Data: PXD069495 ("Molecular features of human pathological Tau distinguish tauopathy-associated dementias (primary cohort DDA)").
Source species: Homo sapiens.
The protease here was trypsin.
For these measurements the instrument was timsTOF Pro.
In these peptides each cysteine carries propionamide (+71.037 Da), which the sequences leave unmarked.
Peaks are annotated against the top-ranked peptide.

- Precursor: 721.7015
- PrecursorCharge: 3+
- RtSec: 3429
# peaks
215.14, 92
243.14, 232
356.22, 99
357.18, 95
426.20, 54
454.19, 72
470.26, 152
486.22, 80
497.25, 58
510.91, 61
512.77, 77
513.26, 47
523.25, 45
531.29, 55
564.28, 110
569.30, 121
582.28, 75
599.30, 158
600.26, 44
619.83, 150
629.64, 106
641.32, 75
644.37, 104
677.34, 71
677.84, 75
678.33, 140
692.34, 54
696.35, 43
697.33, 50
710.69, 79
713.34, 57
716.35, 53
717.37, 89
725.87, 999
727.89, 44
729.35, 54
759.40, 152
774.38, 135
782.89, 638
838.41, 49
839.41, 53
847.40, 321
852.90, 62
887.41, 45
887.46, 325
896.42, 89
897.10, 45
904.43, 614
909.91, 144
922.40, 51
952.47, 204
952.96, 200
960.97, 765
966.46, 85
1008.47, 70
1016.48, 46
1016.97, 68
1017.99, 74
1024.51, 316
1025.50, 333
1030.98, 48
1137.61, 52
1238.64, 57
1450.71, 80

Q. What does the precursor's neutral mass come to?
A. 2162.083 Da [(m/z − 1.00728) × 3].

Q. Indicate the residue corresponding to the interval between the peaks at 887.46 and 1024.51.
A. Spacing 137.05 -> histidine (H), residue mass 137.06.

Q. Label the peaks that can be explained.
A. 725.87 is y(12)^2 | 960.97 is y(16)^2 | 782.89 is y(13)^2 | 904.43 is y(15)^2 | 1025.50 is y(17)^2 | 887.46 is y(7) | 847.40 is y(14)^2 | 1024.51 is y(8) | 243.14 is b(2) | 952.47 is y(16)-NH3^2 | 599.30 is b(5) | 470.26 is b(4) | 759.40 is y(6) | 619.83 is y(10)^2 | 774.38 is y(13)-NH3^2 | 569.30 is y(9)^2 | 564.28 is internal PDTLH | 644.37 is y(5) | 356.22 is b(3) | 357.18 is internal ELN | 215.14 is a(2) | 717.37 is y(12)-NH3^2 | 486.22 is internal ELNE | 1450.71 is y(12) | 512.77 is y(8)^2 | 582.28 is b(5)-NH3 | 677.84 is y(11)^2 13C | 677.34 is y(11)^2 | 1008.47 is b(9)-H2O | 1016.97 is y(17)-NH3^2 | 1238.64 is y(10) | 713.34 is b(6) | 531.29 is y(4) | 692.34 is internal PDTLHQ | 1137.61 is y(9) | 838.41 is y(14)-H2O^2 | 1016.48 is y(17)-H2O^2

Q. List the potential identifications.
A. LELNENPDTLHQDIQEVR
Match probability: 99%